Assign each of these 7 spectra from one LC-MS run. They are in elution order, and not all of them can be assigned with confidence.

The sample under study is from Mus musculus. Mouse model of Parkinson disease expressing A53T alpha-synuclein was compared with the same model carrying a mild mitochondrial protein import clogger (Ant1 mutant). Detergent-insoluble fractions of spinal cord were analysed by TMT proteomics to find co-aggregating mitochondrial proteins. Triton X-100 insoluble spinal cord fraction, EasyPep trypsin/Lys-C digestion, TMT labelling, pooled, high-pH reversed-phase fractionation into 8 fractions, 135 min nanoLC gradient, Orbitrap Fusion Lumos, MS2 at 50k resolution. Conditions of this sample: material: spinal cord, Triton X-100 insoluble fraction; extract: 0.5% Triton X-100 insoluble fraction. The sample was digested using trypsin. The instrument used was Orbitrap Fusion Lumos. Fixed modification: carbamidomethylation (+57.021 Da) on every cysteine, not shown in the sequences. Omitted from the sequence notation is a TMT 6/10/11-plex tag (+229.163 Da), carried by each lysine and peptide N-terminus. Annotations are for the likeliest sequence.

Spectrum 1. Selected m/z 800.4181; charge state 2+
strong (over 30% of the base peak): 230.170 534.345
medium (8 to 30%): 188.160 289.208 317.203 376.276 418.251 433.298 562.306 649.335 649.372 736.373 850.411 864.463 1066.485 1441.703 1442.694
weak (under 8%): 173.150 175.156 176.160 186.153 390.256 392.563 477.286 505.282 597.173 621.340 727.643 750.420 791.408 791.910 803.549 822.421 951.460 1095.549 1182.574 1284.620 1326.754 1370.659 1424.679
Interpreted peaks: 230.170 = tag ion; 289.208 = a(1); 317.203 = b(1); 376.276 = y(1); 390.256 = a(2); 418.251 = b(2); 433.298 = y(2); 477.286 = a(3); 505.282 = b(3); 534.345 = y(3); 562.306 = b(4); 621.340 = a(5); 649.335 = b(5); 649.372 = y(4); 736.373 = b(6); 750.420 = y(5); 791.408 = prec-H2O²⁺; 791.910 = prec-NH3²⁺; 822.421 = a(7); 850.411 = b(7); 864.463 = y(6); 951.460 = b(8); 1066.485 = b(9); 1095.549 = y(9); 1182.574 = y(10)
Top candidate: STSGSSNTDTGK, 99%
Modifications: only the fixed ones
Intensity explained: 79%
Backbone bonds with an ion: 11 of 11
Order not fixed by the main ion series: none

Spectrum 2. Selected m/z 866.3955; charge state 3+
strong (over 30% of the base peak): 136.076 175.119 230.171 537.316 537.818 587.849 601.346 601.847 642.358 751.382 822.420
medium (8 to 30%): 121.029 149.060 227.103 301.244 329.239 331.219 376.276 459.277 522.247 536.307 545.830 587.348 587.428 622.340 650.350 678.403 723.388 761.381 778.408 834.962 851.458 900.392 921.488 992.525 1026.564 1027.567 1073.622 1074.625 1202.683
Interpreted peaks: 136.076 = immonium Y; 175.119 = y(1); 230.171 = tag ion; 331.219 = b(1); 459.277 = b(2); 522.247 = y(3)-H2O; 622.340 = b(3); 723.388 = a(4); 751.382 = b(4); 822.420 = b(5); 921.488 = b(6); 992.525 = b(7)
Top candidate: TQYEAVATSNM(+15.99)QETEEW(+15.99)YR, 35%

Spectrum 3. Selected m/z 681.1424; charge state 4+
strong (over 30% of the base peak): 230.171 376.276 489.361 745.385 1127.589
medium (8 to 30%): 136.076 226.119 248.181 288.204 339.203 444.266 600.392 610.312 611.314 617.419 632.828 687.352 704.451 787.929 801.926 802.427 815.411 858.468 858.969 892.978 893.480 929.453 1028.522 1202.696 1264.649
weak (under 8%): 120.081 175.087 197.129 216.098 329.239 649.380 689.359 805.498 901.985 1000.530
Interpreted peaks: 216.098 = internal-SQ; 226.119 = internal-PQ; 230.171 = tag ion; 329.239 = b(1); 339.203 = internal-PQL; 376.276 = y(1); 444.266 = b(2); 489.361 = y(2); 600.392 = y(3)-NH3; 617.419 = y(3); 632.828 = b(9)²⁺; 687.352 = b(4); 704.451 = y(4); 745.385 = b(11)²⁺; 801.926 = b(12)²⁺; 802.427 = b(12)²⁺ iso1; 805.498 = y(5); 815.411 = b(5); 858.468 = b(13)²⁺; 858.969 = b(13)²⁺ iso1; 892.978 = b(14)-H2O²⁺; 893.480 = b(14)-H2O²⁺ iso1; 901.985 = b(14)²⁺; 929.453 = b(6); 1000.530 = b(16)-NH3²⁺; 1028.522 = b(7); 1127.589 = b(8); 1264.649 = b(9)
Top candidate: VDQDQNVVHPQLLSLTSQLK via the M+1 peak, 99%
Modifications: only the fixed ones
Intensity explained: 83%
Backbone bonds with an ion: 17 of 19
Order not fixed by the main ion series: Q3-D4, P10-Q11

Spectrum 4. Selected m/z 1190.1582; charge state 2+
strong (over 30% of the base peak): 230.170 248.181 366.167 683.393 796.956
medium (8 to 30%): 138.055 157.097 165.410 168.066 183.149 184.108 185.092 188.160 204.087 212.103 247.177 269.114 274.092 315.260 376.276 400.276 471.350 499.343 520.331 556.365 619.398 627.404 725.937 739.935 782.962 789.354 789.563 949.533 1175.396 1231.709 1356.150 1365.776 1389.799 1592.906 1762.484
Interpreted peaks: 230.170 = tag ion; 315.260 = a(1); 376.276 = y(1); 400.276 = b(2); 471.350 = a(3); 499.343 = b(3); 520.331 = y(3); 556.365 = b(4); 619.398 = y(4); 627.404 = b(5); 949.533 = y(7); 1365.776 = b(12)-CH4SO
Top candidate: IGVGAM(+15.99)TWSPLACGIVSGK via the M+1 peak, 70%; alternatively IGVGAMTWSP(+15.99)LACGIVSGK via the M+1 peak, 10%; alternatively IGVGAMTW(+15.99)SPLACGIVSGK via the M+1 peak, 10%
Too few site-determining ions to place the modification firmly.

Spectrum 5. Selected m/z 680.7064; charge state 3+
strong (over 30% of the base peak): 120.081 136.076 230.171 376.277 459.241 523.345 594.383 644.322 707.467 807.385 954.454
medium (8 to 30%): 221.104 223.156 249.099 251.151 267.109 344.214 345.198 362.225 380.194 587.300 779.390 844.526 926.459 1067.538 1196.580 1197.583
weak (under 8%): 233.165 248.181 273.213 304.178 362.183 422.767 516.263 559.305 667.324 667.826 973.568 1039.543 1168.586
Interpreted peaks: 120.081 = immonium F; 136.076 = immonium Y; 223.156 = internal-HL-CO; 230.171 = tag ion; 249.099 = internal-EH-H2O; 251.151 = internal-HL; 267.109 = internal-EH; 344.214 = b(1); 362.183 = internal-LEH-H2O; 376.277 = y(1); 380.194 = internal-LEH; 422.767 = y(5)²⁺; 459.241 = b(2); 516.263 = b(3); 523.345 = y(2); 559.305 = a(4); 587.300 = b(4); 594.383 = y(3); 644.322 = b(5); 667.324 = b(10)²⁺; 667.826 = b(10)²⁺ iso1; 707.467 = y(4); 779.390 = a(6); 807.385 = b(6); 844.526 = y(5); 926.459 = a(7); 954.454 = b(7); 973.568 = y(6); 1039.543 = a(8); 1067.538 = b(8); 1168.586 = a(9); 1196.580 = b(9); 1197.583 = b(9) iso1
Top candidate: NN(+0.98)GAGYFLEHLAFK, 85%; alternatively N(+0.98)NGAGYFLEHLAFK, 15%
Too few site-determining ions to place the modification firmly.
Modifications: deamidation on N2
Intensity explained: 93%
Backbone bonds with an ion: 13 of 13
Order not fixed by the main ion series: none

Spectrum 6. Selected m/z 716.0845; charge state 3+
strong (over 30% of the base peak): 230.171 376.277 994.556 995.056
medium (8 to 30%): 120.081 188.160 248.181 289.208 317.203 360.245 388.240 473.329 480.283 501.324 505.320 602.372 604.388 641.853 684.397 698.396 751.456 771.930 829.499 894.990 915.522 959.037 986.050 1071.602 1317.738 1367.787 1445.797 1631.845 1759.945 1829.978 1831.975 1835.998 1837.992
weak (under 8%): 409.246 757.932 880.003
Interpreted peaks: no ion series assigned
Top candidate: unknown

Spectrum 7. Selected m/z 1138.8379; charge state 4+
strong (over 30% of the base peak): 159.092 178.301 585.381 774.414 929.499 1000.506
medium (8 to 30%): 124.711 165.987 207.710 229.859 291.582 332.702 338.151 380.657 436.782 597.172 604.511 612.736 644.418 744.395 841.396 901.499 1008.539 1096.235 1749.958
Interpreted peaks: 159.092 = immonium W; 585.381 = b(3); 774.414 = y(8); 841.396 = y(16)-H2O²⁺; 901.499 = a(6); 929.499 = b(6); 1000.506 = y(10); 1008.539 = b(16)²⁺; 1749.958 = b(14)
Top candidate: LLEPCSPIPILTDAHELQPQAEGIQEAGWQPEAGTEALGR via the M+1 peak, 60%